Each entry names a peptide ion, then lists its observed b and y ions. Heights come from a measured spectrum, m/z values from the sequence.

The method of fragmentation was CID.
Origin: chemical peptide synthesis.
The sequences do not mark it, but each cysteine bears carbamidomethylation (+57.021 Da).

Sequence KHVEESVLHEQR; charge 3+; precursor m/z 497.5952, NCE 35
175.119 | 5 (y1)
266.161 | 2 (b2)
285.143 | 5 (y4^2)
303.178 | 7 (y2)
341.685 | 4 (y5^2)
365.230 | 1 (b3)
391.219 | 2 (y6^2)
405.211 | 2 (b7^2)
432.220 | 5 (y3)
434.735 | 5 (y7^2)
461.753 | 2 (b8^2)
530.283 | 5 (b9^2)
563.778 | 6 (y9^2)
569.279 | 8 (y4)
594.804 | 11 (b10^2)
613.312 | 12 (y10^2)
623.315 | 2 (b5)
682.363 | 100 (y5)
809.415 | 2 (b7)
1126.549 | 1 (y9)

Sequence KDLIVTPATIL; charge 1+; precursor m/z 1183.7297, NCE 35
470.297 | 2 (b4)
514.324 | 8 (y5)
569.366 | 8 (b5)
615.371 | 9 (y6)
670.413 | 41 (b6)
767.466 | 1 (b7)
838.503 | 10 (b8)
939.551 | 25 (b9)
940.608 | 2 (y9)
1052.635 | 100 (b10)

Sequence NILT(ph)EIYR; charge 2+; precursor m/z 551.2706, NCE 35
175.119 | 5 (y1)
228.134 | 8 (b2)
338.182 | 18 (y2)
341.218 | 5 (b3)
437.707 | 3 (y6^2)
451.266 | 8 (y3)
494.249 | 100 (y7^2)
580.309 | 3 (y4)
651.275 | 3 (b5)
761.323 | 8 (y5)
764.359 | 8 (b6)
874.407 | 37 (y6)
927.422 | 3 (b7)

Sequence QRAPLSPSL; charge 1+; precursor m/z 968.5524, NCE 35
285.167 | 17 (b2)
316.187 | 16 (y3)
356.204 | 22 (b3)
403.219 | 13 (y4)
566.341 | 22 (b5)
613.356 | 43 (y6)
653.373 | 31 (b6)
684.393 | 29 (y7)
750.426 | 7 (b7)
837.458 | 100 (b8)
840.494 | 11 (y8)

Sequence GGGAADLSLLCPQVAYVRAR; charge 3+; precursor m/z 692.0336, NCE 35
243.109 | 2 (b4)
314.146 | 3 (b5)
429.173 | 2 (b6)
481.780 | 1 (y8^2)
530.307 | 6 (y9^2)
542.257 | 9 (b7)
610.322 | 29 (y10^2)
629.289 | 5 (b8)
664.389 | 100 (y5)
666.864 | 35 (y11^2)
723.406 | 19 (y12^2)
742.373 | 5 (b9)
766.922 | 43 (y13^2)
823.464 | 16 (y14^2)
855.457 | 5 (b10)
880.977 | 25 (y15^2)
916.496 | 20 (y16^2)
952.015 | 1 (y17^2)
1015.488 | 1 (b11)

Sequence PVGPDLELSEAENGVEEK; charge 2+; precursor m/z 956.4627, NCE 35
276.155 | 1 (y2)
351.203 | 2 (b4)
405.198 | 11 (y3)
466.230 | 25 (b5)
502.730 | 6 (y9^2)
504.266 | 4 (y4)
561.288 | 19 (y5)
579.314 | 14 (b6)
675.331 | 29 (y6)
708.356 | 24 (b7)
723.852 | 2 (y13^2)
781.365 | 1 (y14^2)
804.373 | 27 (y7)
821.440 | 31 (b8)
829.891 | 14 (y15^2)
858.402 | 54 (y16^2)
875.411 | 54 (y8)
907.936 | 6 (y17^2)
908.472 | 12 (b9)
1004.453 | 38 (y9)
1037.515 | 14 (b10)
1091.485 | 100 (y10)
1108.552 | 11 (b11)
1204.569 | 82 (y11)
1237.595 | 15 (b12)
1333.612 | 58 (y12)
1351.638 | 6 (b13)
1408.659 | 3 (b14)
1446.696 | 44 (y13)
1507.728 | 11 (b15)
1561.723 | 3 (y14)
1636.770 | 8 (b16)
1658.776 | 12 (y15)
1715.797 | 24 (y16)
1765.813 | 5 (b17)

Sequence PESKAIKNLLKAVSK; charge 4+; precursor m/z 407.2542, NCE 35
147.113 | 10 (y1)
202.629 | 4 (y4^2)
215.815 | 18 (y6^3)
221.618 | 4 (b4^2)
227.103 | 18 (b2)
234.145 | 36 (y2)
257.137 | 4 (b5^2)
266.676 | 10 (y5^2)
290.168 | 3 (b8^3)
291.524 | 1 (y8^3)
313.679 | 9 (b6^2)
314.135 | 9 (b3)
323.218 | 4 (y6^2)
327.862 | 3 (b9^3)
333.213 | 16 (y3)
334.222 | 6 (y9^3)
365.557 | 9 (b10^3)
371.917 | 15 (y10^3)
377.727 | 10 (b7^2)
379.760 | 12 (y7^2)
395.596 | 42 (y11^3)
431.934 | 31 (b12^3)
434.748 | 6 (b8^2)
436.782 | 12 (y8^2)
438.294 | 4 (y12^3)
442.230 | 12 (b4)
464.957 | 36 (b13^3)
467.305 | 100 (y13^3)
491.290 | 39 (b9^2)
493.968 | 51 (b14^3)
500.829 | 46 (y9^2)
510.319 | 63 (y14^3)
513.267 | 6 (b5)
532.345 | 43 (y5)
547.832 | 31 (b10^2)
557.371 | 19 (y10^2)
592.890 | 33 (y11^2)
611.880 | 18 (b11^2)
626.351 | 16 (b6)
645.429 | 7 (y6)
647.398 | 9 (b12^2)
656.937 | 3 (y12^2)
696.932 | 4 (b13^2)
700.453 | 3 (y13^2)
740.448 | 1 (b14^2)
754.446 | 3 (b7)
758.513 | 3 (y7)
868.489 | 7 (b8)
872.556 | 4 (y8)

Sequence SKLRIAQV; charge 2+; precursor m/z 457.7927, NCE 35
216.134 | 18 (b2)
246.145 | 9 (y2)
293.687 | 2 (y5^2)
299.705 | 2 (b5^2)
317.182 | 4 (y3)
329.218 | 7 (b3)
335.224 | 7 (b6^2)
350.229 | 2 (y6^2)
399.253 | 100 (b7^2)
414.277 | 8 (y7^2)
430.266 | 7 (y4)
485.319 | 14 (b4)
586.367 | 24 (y5)
598.404 | 15 (b5)
669.441 | 43 (b6)
699.451 | 82 (y6)
797.499 | 15 (b7)

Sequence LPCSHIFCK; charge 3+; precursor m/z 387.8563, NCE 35
211.144 | 2 (b2)
284.152 | 6 (y4^2)
298.136 | 3 (b5^2)
352.681 | 2 (y5^2)
354.679 | 2 (b6^2)
454.212 | 7 (y3)
476.212 | 18 (y7^2)
524.739 | 100 (y8^2)
567.296 | 3 (y4)
595.266 | 5 (b5)
791.387 | 1 (y6)

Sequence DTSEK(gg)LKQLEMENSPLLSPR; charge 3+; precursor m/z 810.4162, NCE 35
272.172 | 10 (y2)
341.716 | 5 (y6^2)
359.204 | 36 (y3)
433.157 | 4 (b4)
458.740 | 2 (b7^2)
472.288 | 12 (y4)
522.770 | 1 (b8^2)
572.295 | 7 (y10^2)
579.312 | 8 (b9^2)
585.372 | 5 (y5)
636.816 | 1 (y11^2)
643.833 | 23 (b10^2)
675.294 | 5 (b5)
682.425 | 100 (y6)
693.358 | 2 (y12^2)
709.353 | 26 (b11^2)
757.388 | 4 (y13^2)
769.457 | 32 (y7)
773.875 | 48 (b12^2)
788.378 | 13 (b6)
821.435 | 7 (y14^2)
830.896 | 17 (b13^2)
874.412 | 44 (b14^2)
877.977 | 3 (y15^2)
883.500 | 41 (y8)
916.473 | 6 (b7)
922.938 | 3 (b15^2)
979.480 | 10 (b16^2)
999.046 | 4 (y16^2)
1012.542 | 22 (y9)
1044.532 | 5 (b8)
1063.567 | 3 (y17^2)
1079.538 | 24 (b18^2)
1107.083 | 5 (y18^2)
1128.065 | 3 (b19^2)
1143.583 | 18 (y10)
1157.616 | 6 (b9)
1272.625 | 6 (y11)
1286.659 | 8 (b10)
1385.709 | 1 (y12)
1417.699 | 2 (b11)
1546.742 | 1 (b12)

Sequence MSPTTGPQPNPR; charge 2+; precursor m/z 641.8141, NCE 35
272.172 | 1 (y2)
483.267 | 6 (y4)
518.228 | 2 (b5)
532.778 | 100 (y10^2)
575.249 | 2 (b6)
576.294 | 4 (y11^2)
708.379 | 7 (y6)
765.400 | 12 (y7)
800.361 | 3 (b8)
866.448 | 5 (y8)
1011.456 | 2 (b10)
1064.548 | 3 (y10)